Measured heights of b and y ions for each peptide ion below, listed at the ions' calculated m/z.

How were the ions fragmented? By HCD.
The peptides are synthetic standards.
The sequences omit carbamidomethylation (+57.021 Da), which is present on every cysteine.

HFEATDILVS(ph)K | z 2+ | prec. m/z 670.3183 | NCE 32
147.1128	14	y1
285.1346	100	b2
314.1112	12	y2
414.1772	12	b3
485.2143	10	b4
701.2889	41	b6
814.3730	47	b7
927.4570	37	b8
1026.5255	6	b9
1055.5021	7	y9

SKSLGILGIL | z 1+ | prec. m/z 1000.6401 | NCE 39
132.1019	8	y1
216.1343	100	b2
245.1860	10	y2
302.2074	3	y3
303.1663	44	b3
416.2504	22	b4
473.2718	44	b5
586.3559	35	b6
699.4399	5	b7
756.4614	10	b8
869.5455	2	b9

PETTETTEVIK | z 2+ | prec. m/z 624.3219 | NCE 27
147.1128	12	y1
227.1026	74	b2
260.1969	11	y2
328.1503	22	b3
359.2653	5	y3
429.1980	4	b4
488.3079	3	y4
558.2406	7	b5
589.3555	6	y5
659.2883	2	b6
690.4033	19	y6
819.4458	17	y7
889.3785	8	b8
920.4935	32	y8
988.4470	10	b9
1021.5412	100	y9
1101.5310	3	b10
1150.5837	28	y10

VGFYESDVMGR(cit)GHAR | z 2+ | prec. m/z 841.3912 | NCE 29
175.1190	18	y1
246.1561	18	y2
304.1656	56	b3
383.2150	15	y3
440.2365	84	y4
467.2289	7	b4
543.7591	5	y10++
596.2715	15	b5
608.2804	7	y11++
654.3430	75	y6
689.8121	34	y12++
763.3463	19	y13++
785.3835	92	y7
791.8570	25	y14++
798.3304	31	b7
884.4519	55	y8
897.3989	16	b8
999.4789	40	y9
1086.5109	100	y10
1215.5535	62	y11
1378.6168	22	y12

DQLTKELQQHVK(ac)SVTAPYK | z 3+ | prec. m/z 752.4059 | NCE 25
147.1128	28	y1
244.0928	61	b2
310.1761	7	y2
357.1768	11	b3
407.2289	44	y3
458.2245	11	b4
478.2660	8	y4
517.7977	7	y9++
579.3137	11	y5
586.3195	31	b5
611.3148	43	b10++
660.8489	29	b11++
714.3857	54	y12++
715.3621	9	b6
745.9017	21	b12++
765.4141	17	y7
770.9277	32	y13++
835.4490	59	y14++
889.4758	24	b15++
899.4965	62	y15++
924.9943	53	b16++
935.5197	37	y8
950.0204	100	y16++
1006.5624	59	y17++
1034.5880	23	y9
1055.0524	26	b18++

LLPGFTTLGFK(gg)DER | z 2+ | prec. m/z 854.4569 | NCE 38
175.1190	19	y1
227.1754	5	b2
304.1616	74	y2
419.1885	7	y3
661.3264	16	y4
741.3728	6	y12++
808.3948	14	y5
865.4163	100	y6
978.5003	55	y7
1079.5480	64	y8
1180.5957	64	y9
1327.6641	16	y10
1384.6855	28	y11
1481.7383	26	y12

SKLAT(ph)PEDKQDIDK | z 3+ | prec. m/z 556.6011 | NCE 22
147.1128	4	y1
216.1343	22	b2
262.1397	1	y2
329.2183	4	b3
373.7058	3	y6++
375.2238	4	y3
400.2554	6	b4
431.2193	7	y7++
544.2669	48	y9++
581.2695	2	b5
618.3093	2	y5
634.7739	7	y10++
647.2897	8	b11++
670.2925	16	y11++
726.8345	100	y12++
761.3453	8	b13++
807.3648	3	b7
922.3918	2	b8
1087.5266	2	y9

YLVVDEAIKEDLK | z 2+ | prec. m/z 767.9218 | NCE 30
147.1128	12	y1
260.1969	32	y2
277.1547	100	b2
373.2263	14	y6++
375.2238	5	y3
376.2231	41	b3
475.2915	2	b4
504.2664	8	y4
530.7797	5	y9++
580.3139	15	y10++
580.8135	5	b10++
590.3184	2	b5
629.8481	37	y11++
632.3614	17	y5
686.3901	11	y12++
719.3610	2	b6
745.4454	8	y6
790.3981	5	b7
816.4825	13	y7
903.4822	2	b8
945.5251	17	y8
1060.5521	54	y9
1159.6205	60	y10
1160.6198	25	b10
1258.6890	38	y11
1275.6467	16	b11

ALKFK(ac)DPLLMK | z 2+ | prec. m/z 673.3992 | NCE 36
147.1128	36	y1
185.1284	7	b2
278.1533	49	y2
313.2234	4	b3
373.2158	2	b6++
391.2374	24	y3
421.7422	4	b7++
460.2918	20	b4
478.2842	2	b8++
504.3214	5	y4
517.2912	2	y8++
581.3386	20	y9++
601.3742	100	y5
630.3973	9	b5
637.8807	3	y10++
716.4011	14	y6
745.4243	30	b6
842.4771	5	b7
886.5067	18	y7
955.5612	16	b8
1033.5751	38	y8
1068.6451	7	b9
1161.6700	12	y9